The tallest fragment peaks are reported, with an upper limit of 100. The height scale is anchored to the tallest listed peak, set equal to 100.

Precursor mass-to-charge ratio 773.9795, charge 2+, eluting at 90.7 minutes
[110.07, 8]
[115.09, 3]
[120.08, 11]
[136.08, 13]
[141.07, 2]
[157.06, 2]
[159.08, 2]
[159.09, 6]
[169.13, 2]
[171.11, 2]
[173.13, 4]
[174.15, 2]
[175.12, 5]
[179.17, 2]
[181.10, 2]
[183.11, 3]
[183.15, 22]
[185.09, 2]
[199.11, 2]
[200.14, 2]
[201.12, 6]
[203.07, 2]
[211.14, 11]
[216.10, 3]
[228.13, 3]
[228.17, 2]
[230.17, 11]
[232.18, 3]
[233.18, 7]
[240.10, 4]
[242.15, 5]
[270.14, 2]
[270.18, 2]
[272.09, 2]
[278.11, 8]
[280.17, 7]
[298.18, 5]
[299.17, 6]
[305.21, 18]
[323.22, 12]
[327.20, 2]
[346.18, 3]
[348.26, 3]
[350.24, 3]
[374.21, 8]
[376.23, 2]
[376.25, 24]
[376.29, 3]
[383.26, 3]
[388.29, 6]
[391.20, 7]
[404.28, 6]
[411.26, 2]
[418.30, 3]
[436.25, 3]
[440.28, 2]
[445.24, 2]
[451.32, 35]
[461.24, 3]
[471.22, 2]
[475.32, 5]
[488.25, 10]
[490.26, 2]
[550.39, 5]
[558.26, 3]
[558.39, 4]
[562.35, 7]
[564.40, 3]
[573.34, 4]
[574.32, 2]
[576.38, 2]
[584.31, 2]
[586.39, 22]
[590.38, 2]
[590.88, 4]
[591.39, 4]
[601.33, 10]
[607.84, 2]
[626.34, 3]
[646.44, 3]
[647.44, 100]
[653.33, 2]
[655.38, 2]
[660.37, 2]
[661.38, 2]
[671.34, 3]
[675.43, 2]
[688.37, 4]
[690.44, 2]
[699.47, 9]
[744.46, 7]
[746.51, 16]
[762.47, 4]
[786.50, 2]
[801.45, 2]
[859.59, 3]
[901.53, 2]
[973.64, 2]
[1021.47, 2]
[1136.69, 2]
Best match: LSPIYNLVPVK[TMTpro] (99%)
PTMs: a TMTpro tag on K11 | Formula: C68[13C]7H124N14[15N]2O18 | Error: -0.7 ppm | Cleavages seen: 9 of 10 | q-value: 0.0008 | Source protein: Complement component C9 (C9, P02748) | Residues: 473-483 | Measured neutral mass: 1545.944 Da
Ion assignments:
y(1) 451.32
y(2) 550.39
y(3) 647.44
y(4) 746.51
y(5) 859.59
y(6) 973.64
y(7) 1136.69
b(2) 201.12
b(3) 298.18
b(4) 411.26
b(5) 574.32
b(6) 688.37
b(7) 801.45
b(2)-H2O 183.11
b(3)-H2O 280.17
b(6)-NH3 671.34
a(2) 173.13
a(3) 270.18
a(4) 383.26
a(6) 660.37
internal-NLV 327.20
internal-PIY 374.21
internal-IYN 391.20
internal-SPIY 461.24
internal-PIYN 488.25
internal-YNLV 490.26
internal-PIYNL 601.33
immonium Y 136.08
whole tag 305.21

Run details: The biological source of the sample is Homo sapiens. Protein digestion was performed with trypsin. Fragment spectra were generated by HCD and measured on Orbitrap Exploris 480.